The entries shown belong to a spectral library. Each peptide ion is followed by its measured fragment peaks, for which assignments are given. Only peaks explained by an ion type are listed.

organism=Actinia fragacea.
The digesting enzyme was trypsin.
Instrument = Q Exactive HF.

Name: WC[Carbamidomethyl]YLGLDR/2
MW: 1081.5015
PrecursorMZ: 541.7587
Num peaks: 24
133.043 4 C(cam) immonium
136.075 25 Y immonium
143.118 3 internal LG-CO
158.092 4 y1-NH3
159.091 100 W immonium
171.112 3 internal LG
175.119 38 y1
273.119 7 y2-NH3
290.146 3 y2
296.105 6 internal C[Carbamidomethyl]Y-CO
319.122 13 a2
324.101 5 internal C[Carbamidomethyl]Y
334.176 4 internal YLG
347.116 20 b2
403.229 3 y3
443.224 5 y4-NH3
460.250 57 y4
510.179 3 b3
556.307 3 y5-NH3
573.334 46 y5
719.365 3 y6-NH3
736.396 92 y6
879.401 9 y7-NH3
896.427 66 y7
Estimated confidence: 99%

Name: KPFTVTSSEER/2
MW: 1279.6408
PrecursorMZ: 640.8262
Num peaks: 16
102.055 15 E immonium
175.119 69 y1
226.154 29 b2
304.161 19 y2
346.174 16 internal PFT
355.210 20 b3-H2O
373.221 19 b3
456.263 72 b4-H2O
631.817 19 prec-H2O++
632.310 32 prec-NH3++
708.313 52 y6
807.380 31 y7
891.405 39 y8-NH3
908.430 100 y8
1055.497 70 y9
1152.552 83 y10
Estimated confidence: 99%

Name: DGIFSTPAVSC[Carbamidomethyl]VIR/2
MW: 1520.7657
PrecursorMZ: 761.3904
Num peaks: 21
120.081 14 F immonium
171.112 2 internal GI
173.055 3 b2
175.118 9 y1
217.096 3 internal FS-H2O
235.108 2 internal FS
258.144 15 a3
286.139 35 b3
288.201 3 y2
433.206 4 b4
451.248 8 y8++
492.767 4 y9-H2O++
547.301 3 y4
634.334 11 y5
733.401 4 y6
804.435 6 y7
884.465 4 y8-NH3
901.490 100 y8
1002.539 17 y9
1089.568 33 y10
1236.636 19 y11
Estimated confidence: 99%

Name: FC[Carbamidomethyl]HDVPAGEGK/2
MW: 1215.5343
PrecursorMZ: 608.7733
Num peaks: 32
102.055 17 E immonium
110.071 55 H immonium
120.081 42 F immonium
129.102 67 y1-H2O
130.086 21 y1-NH3
133.043 8 C(cam) immonium
147.112 36 y1
186.123 34 y2-H2O
187.071 11 internal GE
204.134 46 y2
253.092 28 internal HD
280.111 9 a2
298.097 16 internal C[Carbamidomethyl]H
308.105 12 b2
315.129 30 internal AGEG
315.165 8 y3-H2O
352.160 17 internal HDV
355.160 19 internal PAGE
390.197 17 y4
413.124 9 internal C[Carbamidomethyl]HD
445.164 19 b3
455.223 76 y9++
512.190 9 internal C[Carbamidomethyl]HDV
535.238 36 y10++
540.275 9 y6-H2O
558.286 100 y6
560.191 43 b4
657.353 28 y7
659.257 34 b5
772.381 41 y8
909.441 37 y9
1013.410 9 b9
Estimated confidence: 99%